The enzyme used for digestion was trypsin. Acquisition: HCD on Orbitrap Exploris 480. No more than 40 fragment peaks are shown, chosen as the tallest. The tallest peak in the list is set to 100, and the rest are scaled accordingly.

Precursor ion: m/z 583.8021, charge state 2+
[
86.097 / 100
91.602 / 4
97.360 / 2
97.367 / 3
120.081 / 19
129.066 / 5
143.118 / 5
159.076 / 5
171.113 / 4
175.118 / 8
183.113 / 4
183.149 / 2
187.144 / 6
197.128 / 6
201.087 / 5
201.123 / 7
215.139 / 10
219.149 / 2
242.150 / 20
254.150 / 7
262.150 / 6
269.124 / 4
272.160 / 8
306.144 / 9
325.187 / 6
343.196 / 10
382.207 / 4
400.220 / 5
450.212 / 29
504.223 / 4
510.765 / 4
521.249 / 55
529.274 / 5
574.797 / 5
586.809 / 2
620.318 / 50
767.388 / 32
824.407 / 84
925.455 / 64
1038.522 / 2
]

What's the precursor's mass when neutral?
1165.590 Da, found by subtracting 1.00728 from the m/z and multiplying the difference by 2.

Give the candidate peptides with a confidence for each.
AGLTGFVAGMSR (prob. 99%)

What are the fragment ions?
175.118	y1
262.150	y2
450.212	y4
521.249	y5
620.318	y6
767.388	y7
824.407	y8
925.455	y9
129.066	b2
242.150	b3
343.196	b4
400.220	b5
504.223	y5-NH3
510.765	y10-H2O++
325.187	b4-H2O
382.207	b5-H2O
529.274	b6-H2O
574.797	p-H2O++
143.118	GL-CO internal
159.076	TG internal
171.113	GL internal
187.144	LT-CO internal
197.128	LT-H2O internal
215.139	LT internal
254.150	GLT-H2O internal
272.160	GLT internal
306.144	TGF internal
86.097	imm. L/I
120.081	imm. F

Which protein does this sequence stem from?
Short-chain dehydrogenase/reductase SDR (Pden_2349, A1B4J5), residues 159 to 170.

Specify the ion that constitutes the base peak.
For m/z 86.097, the assignment is imm. L/I: the immonium ion of leucine or isoleucine.